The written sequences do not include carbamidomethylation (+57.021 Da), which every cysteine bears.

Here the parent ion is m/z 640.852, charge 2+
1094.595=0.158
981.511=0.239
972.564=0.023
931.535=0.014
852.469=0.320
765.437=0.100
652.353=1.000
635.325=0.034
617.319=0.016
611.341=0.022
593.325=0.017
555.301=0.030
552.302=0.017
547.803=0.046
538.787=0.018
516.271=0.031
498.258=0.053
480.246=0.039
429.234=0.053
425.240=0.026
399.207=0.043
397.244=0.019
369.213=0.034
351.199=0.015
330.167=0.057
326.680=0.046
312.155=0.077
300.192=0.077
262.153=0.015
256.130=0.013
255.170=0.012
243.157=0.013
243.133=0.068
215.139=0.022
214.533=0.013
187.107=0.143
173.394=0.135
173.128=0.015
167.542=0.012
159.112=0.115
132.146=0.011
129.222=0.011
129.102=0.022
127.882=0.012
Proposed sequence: SVLESIPGVHSR (confident)
Mods: none
Theoretical neutral mass: 1279.6884 Da
Bonds covered: 8 of 11
From protein: Anaerobic glycerol-3-phosphate dehydrogenase subunit C (glpC1, A0A0D8FV79)
Location: 569-580
Precursor neutral mass: 1279.689 Da
Peak annotations: 159.112 = a2, 187.107 = b2, 215.139 = int LE-CO, 243.133 = int LE, 262.153 = y2, 300.192 = b3, 312.155 = int LES-H2O, 326.680 = y6^2+, 330.167 = int LES, 399.207 = y3, 429.234 = b4, 498.258 = b5-H2O, 516.271 = b5, 547.803 = y10^2+, 555.301 = y5, 611.341 = b6-H2O, 635.325 = y6-NH3, 652.353 = y6, 765.437 = y7, 852.469 = y8, 981.511 = y9, 1094.595 = y10

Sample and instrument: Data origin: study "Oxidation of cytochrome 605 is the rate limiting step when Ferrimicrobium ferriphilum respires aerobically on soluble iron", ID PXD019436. organism=Ferrimicrobium acidiphilum DSM 19497. The sample: run type: fraction series; strain: DSM 19497; material: cells; fraction: basic reverse phase fraction 10. Digestion enzyme: trypsin. The peptide ions were fragmented by HCD; the mass spectrometer was Orbitrap Fusion.